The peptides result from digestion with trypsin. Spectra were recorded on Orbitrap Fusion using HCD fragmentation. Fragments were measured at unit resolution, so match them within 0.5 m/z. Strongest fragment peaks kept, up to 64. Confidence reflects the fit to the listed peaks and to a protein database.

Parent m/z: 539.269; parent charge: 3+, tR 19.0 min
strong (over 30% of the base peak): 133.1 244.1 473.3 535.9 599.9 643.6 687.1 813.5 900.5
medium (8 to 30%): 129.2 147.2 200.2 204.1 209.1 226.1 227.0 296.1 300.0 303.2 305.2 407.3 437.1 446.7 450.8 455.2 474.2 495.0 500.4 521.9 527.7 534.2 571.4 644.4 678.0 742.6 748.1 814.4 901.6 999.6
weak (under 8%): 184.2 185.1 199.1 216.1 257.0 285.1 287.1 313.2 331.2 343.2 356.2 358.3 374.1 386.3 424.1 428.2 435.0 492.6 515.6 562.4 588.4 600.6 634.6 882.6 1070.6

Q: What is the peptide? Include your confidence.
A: DQSSGAAVSPKDPATGK
Chance of being right: 0.99
Could also be: none close

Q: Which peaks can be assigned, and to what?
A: y15^2+ = 687.1; y5 = 473.3; y14^2+ = 643.6; y9 or b10 = 900.5; y8 = 813.5; b2 = 244.1; y11^2+ = 535.9; y13^2+ = 599.9; b2-NH3 = 227.0; y10^2+ = 500.4; y12^2+ = 571.4; b2-H2O = 226.1; y2 = 204.1; y15-H2O^2+ = 678.0; y5 iso1 = 474.2; y10 = 999.6; y9^2+ or b10^2+ = 450.8; y8 iso1 = 814.4; y1 = 147.2; y3 = 305.2; a3 = 303.2; y8^2+ = 407.3; a2 = 216.1; y6 = 588.4; b3-H2O = 313.2; y12-H2O^2+ = 562.4; y3-H2O = 287.1; b3 = 331.2; y11 = 1070.6; y4-H2O = 358.3; y14-H2O^2+ = 634.6

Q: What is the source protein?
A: Uncharacterized protein (BK022_20120, A0A1S1NX66), residues 7 to 23; it is shared, with other genes numbering 1.

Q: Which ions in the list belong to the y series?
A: y1, y2, y3, y5, y6, y8, y10, y11, y12, y13, y14 and y15.